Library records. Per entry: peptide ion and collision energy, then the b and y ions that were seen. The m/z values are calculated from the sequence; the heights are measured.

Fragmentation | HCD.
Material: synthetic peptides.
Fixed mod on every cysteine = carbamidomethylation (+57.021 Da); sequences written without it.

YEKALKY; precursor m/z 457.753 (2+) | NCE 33
182.081 1000 <y1>
293.113 440 <b2>
310.176 730 <y2>
311.700 100 <y5++>
367.216 260 <b6++>
376.221 220 <y6++>
421.208 160 <b3>
423.260 190 <y3>
492.245 660 <b4>
494.297 340 <y4>
605.329 400 <b5>
622.392 900 <y5>
733.424 190 <b6>
751.435 610 <y6>

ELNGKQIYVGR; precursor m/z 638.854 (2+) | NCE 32
175.119 428 <y1>
232.140 253 <y2>
243.134 99 <b2>
331.209 176 <y3>
432.259 55 <y7++>
460.769 77 <y8++>
494.272 549 <y4>
517.791 319 <y9++>
574.333 99 <y10++>
607.356 549 <y5>
670.352 77 <b6>
735.415 1000 <y6>
863.510 176 <y7>
920.531 472 <y8>
1034.574 483 <y9>

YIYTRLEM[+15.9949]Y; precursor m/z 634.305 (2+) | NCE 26
182.081 50 <y1>
277.155 320 <b2>
329.117 100 <y2>
440.218 20 <b3>
458.159 20 <y3>
470.250 20 <b7++>
496.231 40 <y7++>
543.768 50 <b8++>
552.773 20 <y8++>
571.243 10 <y4>
697.367 40 <b5>
727.344 40 <y5>
828.392 170 <y6>
939.493 110 <b7>
991.455 1000 <y7>
1086.529 50 <b8>
1104.539 60 <y8>

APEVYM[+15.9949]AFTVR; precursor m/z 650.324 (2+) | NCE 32
169.097 537 <b2>
175.119 179 <y1>
274.187 74 <y2>
298.140 916 <b3>
370.692 21 <y6++>
375.235 200 <y3>
397.208 263 <b4>
452.223 84 <y7++>
501.758 11 <y8++>
522.303 232 <y4>
560.271 42 <b5>
593.341 484 <y5>
614.805 895 <y10++>
707.307 42 <b6>
740.376 411 <y6>
778.344 21 <b7>
903.439 1000 <y7>
1002.508 516 <y8>
1131.550 432 <y9>
1228.603 32 <y10>

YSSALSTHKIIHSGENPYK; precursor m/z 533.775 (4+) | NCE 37
147.113 530 <y1>
251.103 380 <b2>
310.176 190 <y2>
407.229 750 <y3>
466.217 280 <y8++>
474.921 60 <y12+++>
521.272 250 <y4>
537.614 90 <y14+++>
537.942 100 <b15+++>
575.309 120 <y15+++>
579.301 100 <y10++>
598.988 50 <y16+++>
627.999 70 <y17+++>
643.349 170 <y11++>
657.009 50 <y18+++>
707.336 330 <y6>
711.878 280 <y12++>
762.402 140 <y13++>
794.368 1000 <y7>
805.918 490 <y14++>
806.410 410 <b15++>
862.460 220 <y15++>
897.979 50 <y16++>
931.427 590 <y8>
1044.511 390 <y9>
1157.595 360 <y10>
1285.690 160 <y11>

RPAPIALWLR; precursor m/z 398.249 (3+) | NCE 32
175.119 390 <y1>
211.629 70 <b4++>
254.161 90 <b2>
288.203 200 <y2>
294.187 10 <y4++>
325.198 1000 <b3>
422.251 60 <b4>
474.282 640 <y3>
535.335 370 <b5>
587.366 360 <y4>
606.372 360 <b6>
658.404 410 <y5>
719.456 40 <b7>
771.488 30 <y6>